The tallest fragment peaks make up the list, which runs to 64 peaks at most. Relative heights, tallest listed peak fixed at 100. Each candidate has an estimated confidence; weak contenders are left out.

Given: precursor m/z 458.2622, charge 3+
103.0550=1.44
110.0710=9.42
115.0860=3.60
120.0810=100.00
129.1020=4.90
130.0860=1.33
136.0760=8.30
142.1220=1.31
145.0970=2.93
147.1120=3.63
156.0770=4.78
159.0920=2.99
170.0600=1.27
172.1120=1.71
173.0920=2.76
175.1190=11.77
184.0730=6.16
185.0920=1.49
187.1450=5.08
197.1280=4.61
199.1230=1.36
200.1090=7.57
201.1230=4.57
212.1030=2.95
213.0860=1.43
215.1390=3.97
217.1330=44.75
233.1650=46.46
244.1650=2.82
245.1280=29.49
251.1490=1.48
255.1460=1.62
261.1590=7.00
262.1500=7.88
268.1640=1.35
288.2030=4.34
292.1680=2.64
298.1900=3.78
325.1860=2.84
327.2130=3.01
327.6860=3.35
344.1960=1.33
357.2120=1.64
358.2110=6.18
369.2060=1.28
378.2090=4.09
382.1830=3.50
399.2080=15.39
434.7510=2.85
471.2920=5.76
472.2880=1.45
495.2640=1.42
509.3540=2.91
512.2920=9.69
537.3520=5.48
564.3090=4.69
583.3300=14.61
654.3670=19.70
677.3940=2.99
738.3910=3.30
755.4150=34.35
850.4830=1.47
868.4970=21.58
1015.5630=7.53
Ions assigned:
* 175.1190 = y1 +R
* 262.1500 = y2 +S
* 399.2080 = y3 +H
* 200.1090 = y3 2+
* 512.2920 = y4 +L
* 583.3300 = y5 +A
* 292.1680 = y5 2+
* 654.3670 = y6 +A
* 327.6860 = y6 2+
* 755.4150 = y7 +T
* 378.2090 = y7 2+
* 868.4970 = y8 +L
* 434.7510 = y8 2+
* 1015.5630 = y9 +F
* 261.1590 = b2 +FL
* 358.2110 = b3 +P
* 382.1830 = y3-NH3
* 495.2640 = y4-NH3
* 738.3910 = y7-NH3
* 369.2060 = y7-H2O 2+
* 850.4830 = y8-H2O
* 233.1650 = a2
* 145.0970 = int TA-CO
* 173.0920 = int TA
* 187.1450 = int LT-CO
* 197.1280 = int LT-H2O
* 215.1390 = int LT
* 217.1330 = int PF-CO
* 245.1280 = int PF
* 251.1490 = int LH
* 357.2120 = int LTAA
* 471.2920 = int LPFL
* 110.0710 = H immonium
* 120.0810 = F immonium
Assignment: FLPFLTAALHSR - 99%
Elemental formula: C66H101N17O15; Theoretical neutral mass: 1371.7663 Da; Mass error: -1.1 ppm; Matched intensity: 83%; Bond coverage: 10 of 11; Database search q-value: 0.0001; From protein: DNA replication licensing factor MCM6 (NCU05194, Q7S9D8); Position in protein: 162-173; Neutral mass: 1371.765 Da; Residues the ladder does not order: F1-L2

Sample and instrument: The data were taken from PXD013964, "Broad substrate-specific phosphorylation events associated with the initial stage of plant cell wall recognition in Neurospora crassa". The sample analysed here came from Neurospora crassa. Sample conditions: strain: FGSC 2489; genotype: wild type; medium: Vogel's salts, pre-grown on 2% sucrose; treatment: glucomannodextrins; dose: 2 mM; time: 2 minute. Proteins were digested with trypsin. Instrument: Q Exactive.